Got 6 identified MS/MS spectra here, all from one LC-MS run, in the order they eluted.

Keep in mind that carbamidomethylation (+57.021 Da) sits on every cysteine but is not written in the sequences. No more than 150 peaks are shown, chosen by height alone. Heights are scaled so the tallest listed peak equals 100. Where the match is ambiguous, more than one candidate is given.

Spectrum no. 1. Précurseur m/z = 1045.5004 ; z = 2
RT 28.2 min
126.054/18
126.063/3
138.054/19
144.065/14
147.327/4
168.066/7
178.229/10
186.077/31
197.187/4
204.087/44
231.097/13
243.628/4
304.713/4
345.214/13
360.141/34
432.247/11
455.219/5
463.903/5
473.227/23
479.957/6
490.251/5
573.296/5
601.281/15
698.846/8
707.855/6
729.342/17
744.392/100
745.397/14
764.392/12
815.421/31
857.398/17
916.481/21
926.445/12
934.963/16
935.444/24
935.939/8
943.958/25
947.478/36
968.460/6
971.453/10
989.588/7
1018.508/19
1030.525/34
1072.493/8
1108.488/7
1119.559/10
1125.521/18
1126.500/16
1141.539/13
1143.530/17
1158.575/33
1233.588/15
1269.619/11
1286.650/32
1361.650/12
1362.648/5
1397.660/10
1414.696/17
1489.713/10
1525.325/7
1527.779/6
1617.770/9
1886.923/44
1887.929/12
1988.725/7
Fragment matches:
345.214 y3
432.247 y4
744.392 y7
815.421 y8
916.481 y9
1030.525 y10
1158.575 y11
1286.650 y12
1414.696 y13
707.855 y13^2
1527.779 y14
764.392 y14^2
231.097 b2
360.141 b3
473.227 b4
601.281 b5
729.342 b6
857.398 b7
971.453 b8
1072.493 b9
1143.530 b10
1141.539 y11-17
1269.619 y12-17
1397.660 y13-17
698.846 y13-18^2
455.219 b4-18
1125.521 b10-18
1126.500 b10-17
138.054 oxonium HexNAc fragment
144.065 oxonium HexNAc fragment
168.066 oxonium HexNAc-2H2O
186.077 oxonium HexNAc-H2O
204.087 oxonium HexNAc
943.958 Y0^2
1886.923 Y0
745.397 y7 iso1
1887.929 Y0 iso1
Proposed peptide: TEELQQQNTAPTNSPTK with O-linked sugar of composition HexNAc1 (+203.079 Da) (unlocalised)
Est. probability: 0.90

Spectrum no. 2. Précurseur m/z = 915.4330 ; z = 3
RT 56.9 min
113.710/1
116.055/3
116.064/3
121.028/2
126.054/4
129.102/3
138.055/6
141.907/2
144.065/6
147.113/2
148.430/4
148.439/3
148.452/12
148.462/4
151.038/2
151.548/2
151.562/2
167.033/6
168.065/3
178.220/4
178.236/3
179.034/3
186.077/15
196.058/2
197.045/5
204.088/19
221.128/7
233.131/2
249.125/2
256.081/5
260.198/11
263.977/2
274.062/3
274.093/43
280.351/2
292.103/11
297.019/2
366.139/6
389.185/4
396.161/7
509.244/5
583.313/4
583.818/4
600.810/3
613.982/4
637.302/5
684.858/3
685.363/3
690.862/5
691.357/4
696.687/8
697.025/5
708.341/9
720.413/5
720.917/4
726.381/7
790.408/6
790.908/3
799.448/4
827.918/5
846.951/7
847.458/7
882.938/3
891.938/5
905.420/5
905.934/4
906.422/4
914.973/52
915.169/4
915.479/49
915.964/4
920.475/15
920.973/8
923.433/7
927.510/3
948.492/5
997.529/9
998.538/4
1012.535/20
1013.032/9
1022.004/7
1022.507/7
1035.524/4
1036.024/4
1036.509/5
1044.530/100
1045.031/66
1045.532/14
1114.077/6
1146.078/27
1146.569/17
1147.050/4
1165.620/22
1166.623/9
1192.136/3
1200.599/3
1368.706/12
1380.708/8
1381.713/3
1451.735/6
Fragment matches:
147.113 y1
260.198 y2
997.529 y9
1165.620 y11
583.313 y11^2
1380.708 y13
690.862 y13^2
1451.735 y14
726.381 y14^2
790.408 y15^2
846.951 y16^2
920.475 y17^2
613.982 y17^3
249.125 b2
396.161 b3
509.244 b4
637.302 b5
708.341 b6
923.433 b8
129.102 y1-18
905.420 b8-18
905.934 b17-18^2
221.128 a2
138.055 oxonium HexNAc fragment
144.065 oxonium HexNAc fragment
168.065 oxonium HexNAc-2H2O
186.077 oxonium HexNAc-H2O
204.088 oxonium HexNAc
274.093 oxonium NeuAc-H2O
292.103 oxonium NeuAc
366.139 oxonium HexHexNAc
696.687 Y0^3
1044.530 Y0^2
1146.078 Y1^2
389.185 int M[+15.9949]LQ
583.818 y11^2 iso1
697.025 Y0^3 iso1
790.908 y15^2 iso1
847.458 y16^2 iso1
906.422 b8-18 iso1
920.973 y17^2 iso1
998.538 y9 iso1
1045.031 Y0^2 iso1
1045.532 Y0^2 iso2
1166.623 y11 iso1
1381.713 y13 iso1
Proposed peptide: TFM[+15.9949]LQASQPAPTHSSLDIK plus O-linked sugar of composition HexNAc1Hex1NeuAc1 (+656.228 Da), site not determined
Est. probability: 0.90

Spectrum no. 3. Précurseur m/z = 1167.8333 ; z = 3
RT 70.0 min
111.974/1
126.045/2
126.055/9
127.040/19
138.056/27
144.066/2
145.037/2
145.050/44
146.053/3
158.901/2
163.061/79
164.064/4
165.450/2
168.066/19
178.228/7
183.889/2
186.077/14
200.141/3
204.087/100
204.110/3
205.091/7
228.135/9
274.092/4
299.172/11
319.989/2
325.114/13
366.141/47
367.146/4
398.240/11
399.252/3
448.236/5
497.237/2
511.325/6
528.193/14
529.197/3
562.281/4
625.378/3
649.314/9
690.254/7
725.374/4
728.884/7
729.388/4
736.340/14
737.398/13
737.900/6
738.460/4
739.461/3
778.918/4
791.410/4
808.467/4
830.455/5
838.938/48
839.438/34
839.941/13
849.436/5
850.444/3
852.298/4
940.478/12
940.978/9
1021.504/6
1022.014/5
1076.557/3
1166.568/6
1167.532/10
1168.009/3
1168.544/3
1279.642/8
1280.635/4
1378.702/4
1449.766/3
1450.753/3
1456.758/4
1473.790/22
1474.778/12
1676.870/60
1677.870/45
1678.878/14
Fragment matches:
448.236 y3
562.281 y4
649.314 y5
736.340 y6
849.436 y7
1076.557 y9
228.135 b2
299.172 b3
398.240 b4
511.325 b5
625.378 b6
738.460 b7
808.467 b8-17
200.141 a2
138.056 oxonium HexNAc fragment
144.066 oxonium HexNAc fragment
168.066 oxonium HexNAc-2H2O
186.077 oxonium HexNAc-H2O
204.087 oxonium HexNAc
366.141 oxonium HexHexNAc
528.193 oxonium Hex2HexNAc
737.398 Y0^2
838.938 Y1^2
940.478 Y2^2
1021.504 Y3^2
1473.790 Y0
1676.870 Y1
205.091 oxonium HexNAc iso1
367.146 oxonium HexHexNAc iso1
529.197 oxonium Hex2HexNAc iso1
737.900 Y0^2 iso1
739.461 b7 iso1
839.438 Y1^2 iso1
839.941 Y1^2 iso2
850.444 y7 iso1
940.978 Y2^2 iso1
1022.014 Y3^2 iso1
1677.870 Y1 iso1
1678.878 Y1 iso2
Proposed peptide: NLAVLN[+2026.6870]LSSNCLR selected as M+1
Est. probability: 0.90

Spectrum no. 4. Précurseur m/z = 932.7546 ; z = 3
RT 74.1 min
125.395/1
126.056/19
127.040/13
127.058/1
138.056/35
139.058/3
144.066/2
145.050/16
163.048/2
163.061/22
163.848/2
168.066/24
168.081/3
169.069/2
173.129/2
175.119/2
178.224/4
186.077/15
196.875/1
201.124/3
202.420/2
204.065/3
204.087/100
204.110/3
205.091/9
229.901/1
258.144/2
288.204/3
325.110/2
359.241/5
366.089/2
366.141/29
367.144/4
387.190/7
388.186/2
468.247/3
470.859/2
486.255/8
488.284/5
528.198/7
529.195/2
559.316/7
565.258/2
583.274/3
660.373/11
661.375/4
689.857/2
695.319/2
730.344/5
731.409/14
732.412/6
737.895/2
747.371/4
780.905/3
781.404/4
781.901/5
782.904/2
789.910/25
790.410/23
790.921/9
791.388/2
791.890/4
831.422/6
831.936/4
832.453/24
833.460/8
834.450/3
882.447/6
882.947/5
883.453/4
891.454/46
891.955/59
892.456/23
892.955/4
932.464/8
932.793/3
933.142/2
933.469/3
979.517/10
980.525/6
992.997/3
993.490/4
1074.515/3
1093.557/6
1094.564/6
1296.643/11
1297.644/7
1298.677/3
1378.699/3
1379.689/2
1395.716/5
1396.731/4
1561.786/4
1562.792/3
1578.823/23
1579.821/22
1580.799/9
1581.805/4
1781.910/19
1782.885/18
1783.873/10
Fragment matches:
175.119 y1
288.204 y2
359.241 y3
488.284 y4
559.316 y5
660.373 y6
731.409 y7
832.453 y8
979.517 y9
1093.557 y10
1378.699 y13
689.857 y13^2
201.124 b2
258.144 b3
387.190 b4
486.255 b5
747.371 b7
468.247 b5-18
583.274 b6-17
730.344 b7-17
1074.515 b11-17
173.129 a2
138.056 oxonium HexNAc fragment
144.066 oxonium HexNAc fragment
168.066 oxonium HexNAc-2H2O
186.077 oxonium HexNAc-H2O
204.087 oxonium HexNAc
366.141 oxonium HexHexNAc
528.198 oxonium Hex2HexNAc
789.910 Y0^2
891.454 Y1^2
992.997 Y2^2
1578.823 Y0
1781.910 Y1
139.058 oxonium HexNAc fragment iso1
169.069 oxonium HexNAc-2H2O iso1
205.091 oxonium HexNAc iso1
367.144 oxonium HexHexNAc iso1
661.375 y6 iso1
732.412 y7 iso1
790.410 Y0^2 iso1
833.460 y8 iso1
891.955 Y1^2 iso1
892.456 Y1^2 iso2
892.955 Y1^2 iso3
980.525 y9 iso1
993.490 Y2^2 iso1
1094.564 y10 iso1
1579.821 Y0 iso1
Proposed peptide: SLGEVN[+1216.4229]FTATAEALR selected as M+1
Est. probability: 0.90

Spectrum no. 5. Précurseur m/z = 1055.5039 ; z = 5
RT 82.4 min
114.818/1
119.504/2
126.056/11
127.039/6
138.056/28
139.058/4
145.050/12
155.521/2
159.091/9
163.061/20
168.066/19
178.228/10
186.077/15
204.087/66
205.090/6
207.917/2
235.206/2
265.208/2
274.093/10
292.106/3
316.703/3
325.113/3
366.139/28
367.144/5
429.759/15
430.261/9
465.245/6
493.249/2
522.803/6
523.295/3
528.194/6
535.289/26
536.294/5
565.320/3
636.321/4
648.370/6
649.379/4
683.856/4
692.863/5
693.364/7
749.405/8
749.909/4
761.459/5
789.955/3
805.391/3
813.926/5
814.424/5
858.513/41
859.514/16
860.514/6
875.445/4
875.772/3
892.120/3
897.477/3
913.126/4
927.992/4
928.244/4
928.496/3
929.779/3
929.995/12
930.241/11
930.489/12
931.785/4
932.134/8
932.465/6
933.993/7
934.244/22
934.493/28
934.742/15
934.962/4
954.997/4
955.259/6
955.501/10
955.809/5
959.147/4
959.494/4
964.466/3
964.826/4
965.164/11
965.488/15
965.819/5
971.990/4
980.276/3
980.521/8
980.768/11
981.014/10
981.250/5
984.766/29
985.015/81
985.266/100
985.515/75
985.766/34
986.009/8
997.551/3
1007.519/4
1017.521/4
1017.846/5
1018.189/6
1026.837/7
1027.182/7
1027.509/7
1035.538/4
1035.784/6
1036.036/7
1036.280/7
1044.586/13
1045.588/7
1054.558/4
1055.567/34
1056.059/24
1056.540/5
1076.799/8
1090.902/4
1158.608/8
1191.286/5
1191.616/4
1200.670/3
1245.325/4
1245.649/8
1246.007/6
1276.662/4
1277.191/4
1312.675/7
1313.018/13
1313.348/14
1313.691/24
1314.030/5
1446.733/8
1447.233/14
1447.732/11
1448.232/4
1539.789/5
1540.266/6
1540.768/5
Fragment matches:
535.289 y5
648.370 y6
761.459 y7
858.513 y8
429.759 y8^2
1044.586 y9
522.803 y9^2
1200.670 y11
789.955 y14^2
465.245 b4
493.249 b8^2
636.321 b11^2
692.863 b12^2
749.405 b13^2
813.926 b14^2
959.147 b25^3
683.856 b12-18^2
138.056 oxonium HexNAc fragment
168.066 oxonium HexNAc-2H2O
186.077 oxonium HexNAc-H2O
204.087 oxonium HexNAc
366.139 oxonium HexHexNAc
528.194 oxonium Hex2HexNAc
933.993 Y0^4
984.766 Y1^4
1035.538 Y2^4
1312.675 Y1^3
159.091 imm. W
139.058 oxonium HexNAc fragment iso1
205.090 oxonium HexNAc iso1
367.144 oxonium HexHexNAc iso1
430.261 y8^2 iso1
536.294 y5 iso1
649.379 y6 iso1
693.364 b12^2 iso1
749.909 b13^2 iso1
814.424 b14^2 iso1
859.514 y8 iso1
860.514 y8 iso2
934.244 Y0^4 iso1
934.493 Y0^4 iso2
934.742 Y0^4 iso3
985.015 Y1^4 iso1
985.266 Y1^4 iso2
985.515 Y1^4 iso3
1035.784 Y2^4 iso1
1036.036 Y2^4 iso2
1036.280 Y2^4 iso3
1045.588 y9 iso1
1313.018 Y1^3 iso1
1313.348 Y1^3 iso2
1313.691 Y1^3 iso3
Proposed peptide: DIHVVHFHGQTLLENGTQQHQLGVWPLLPGSFK, glycosylated (about 1541 Da of glycan, composition uncertain)
Est. probability: 0.90

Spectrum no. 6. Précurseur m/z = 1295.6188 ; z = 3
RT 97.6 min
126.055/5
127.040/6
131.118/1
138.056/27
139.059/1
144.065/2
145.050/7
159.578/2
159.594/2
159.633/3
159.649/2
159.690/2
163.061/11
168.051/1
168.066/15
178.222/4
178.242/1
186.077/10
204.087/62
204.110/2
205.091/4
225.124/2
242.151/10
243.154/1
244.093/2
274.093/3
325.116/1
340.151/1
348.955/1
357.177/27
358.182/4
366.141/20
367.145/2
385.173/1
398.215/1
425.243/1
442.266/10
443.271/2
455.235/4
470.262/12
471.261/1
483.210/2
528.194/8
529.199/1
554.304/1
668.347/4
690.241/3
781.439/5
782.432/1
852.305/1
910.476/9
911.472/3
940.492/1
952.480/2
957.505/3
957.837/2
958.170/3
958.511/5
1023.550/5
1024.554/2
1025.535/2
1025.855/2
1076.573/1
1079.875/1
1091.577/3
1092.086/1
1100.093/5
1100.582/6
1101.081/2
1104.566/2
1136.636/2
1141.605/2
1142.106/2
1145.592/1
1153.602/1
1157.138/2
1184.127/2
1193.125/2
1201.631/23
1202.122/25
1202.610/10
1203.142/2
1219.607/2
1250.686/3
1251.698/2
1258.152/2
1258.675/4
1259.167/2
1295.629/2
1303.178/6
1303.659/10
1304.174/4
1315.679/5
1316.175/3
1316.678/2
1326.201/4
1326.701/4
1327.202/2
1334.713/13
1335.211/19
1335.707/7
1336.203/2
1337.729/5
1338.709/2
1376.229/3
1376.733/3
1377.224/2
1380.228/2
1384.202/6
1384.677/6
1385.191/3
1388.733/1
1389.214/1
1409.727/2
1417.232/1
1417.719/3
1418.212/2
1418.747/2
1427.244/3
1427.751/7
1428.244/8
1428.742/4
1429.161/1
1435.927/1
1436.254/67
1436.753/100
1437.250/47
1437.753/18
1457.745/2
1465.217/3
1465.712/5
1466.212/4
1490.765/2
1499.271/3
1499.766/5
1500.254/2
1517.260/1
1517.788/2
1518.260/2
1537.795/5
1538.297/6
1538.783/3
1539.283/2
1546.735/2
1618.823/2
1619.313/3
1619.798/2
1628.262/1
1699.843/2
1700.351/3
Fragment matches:
398.215 y3
455.235 y4
554.304 y5
668.347 y6
781.439 y7
910.476 y8
1023.550 y9
1136.636 y10
1250.686 y11
1337.729 y12
1100.093 y19^2
242.151 b2
357.177 b3
470.262 b4
957.505 b8
1104.566 b9
1418.747 b12
1091.577 y19-17^2
225.124 b2-17
340.151 b3-17
442.266 a4
1076.573 a9
138.056 oxonium HexNAc fragment
144.065 oxonium HexNAc fragment
168.066 oxonium HexNAc-2H2O
186.077 oxonium HexNAc-H2O
204.087 oxonium HexNAc
366.141 oxonium HexHexNAc
528.194 oxonium Hex2HexNAc
1025.535 Y2^3
1334.713 Y0^2
1436.254 Y1^2
1537.795 Y2^2
1618.823 Y3^2
1699.843 Y4^2
244.093 int QD
139.059 oxonium HexNAc fragment iso1
205.091 oxonium HexNAc iso1
243.154 b2 iso1
358.182 b3 iso1
367.145 oxonium HexHexNAc iso1
443.271 a4 iso1
471.261 b4 iso1
529.199 oxonium Hex2HexNAc iso1
911.472 y8 iso1
1024.554 y9 iso1
1092.086 y19-17^2 iso1
1251.698 y11 iso1
1335.211 Y0^2 iso1
1335.707 Y0^2 iso2
1336.203 Y0^2 iso3
1436.753 Y1^2 iso1
1437.250 Y1^2 iso2
1437.753 Y1^2 iso3
1538.297 Y2^2 iso1
1619.313 Y3^2 iso1
1700.351 Y4^2 iso1
Proposed peptide: LQDIPYNIFN[+1216.4229]LSNLIELNVGHNK
Est. probability: 0.90

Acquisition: Peptides were produced with trypsin as the protease. Data were collected with HCD fragmentation on Orbitrap Fusion Lumos.